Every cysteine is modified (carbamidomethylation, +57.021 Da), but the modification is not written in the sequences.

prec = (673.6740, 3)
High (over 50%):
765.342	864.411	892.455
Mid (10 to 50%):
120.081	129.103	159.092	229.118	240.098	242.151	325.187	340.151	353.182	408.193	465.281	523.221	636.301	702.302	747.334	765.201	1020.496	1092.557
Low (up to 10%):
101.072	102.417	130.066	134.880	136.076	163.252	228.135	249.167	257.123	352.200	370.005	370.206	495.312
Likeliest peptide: QQILQDTTAGVVELDCTK 0.90
Error: +0.6 ppm | Source protein: Peptidase S8 and S53 subtilisin kexin sedolisin, putative (ACA1_222700, L8GS49) | Species: Acanthamoeba castellanii
Peak assignments: 864.41 is y7; 765.34 is y6; 523.22 is y4; 408.19 is y3; 636.30 is y5; 353.18 is b3-NH3; 229.12 is internal VE; 1020.50 is y9; 129.10 is y1-H2O; 747.33 is y6-H2O; 465.28 is b4-H2O; 240.10 is b2-NH3; 242.15 is internal QI; 352.20 is b3-H2O; 101.07 is a1; 370.21 is b3; 257.12 is b2; 228.14 is internal AGV

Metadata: The material is from Acanthamoeba castellanii str. Neff. Sample conditions: strain: Neff; material: purified mature cyst walls. Proteins were subjected to digestion with trypsin.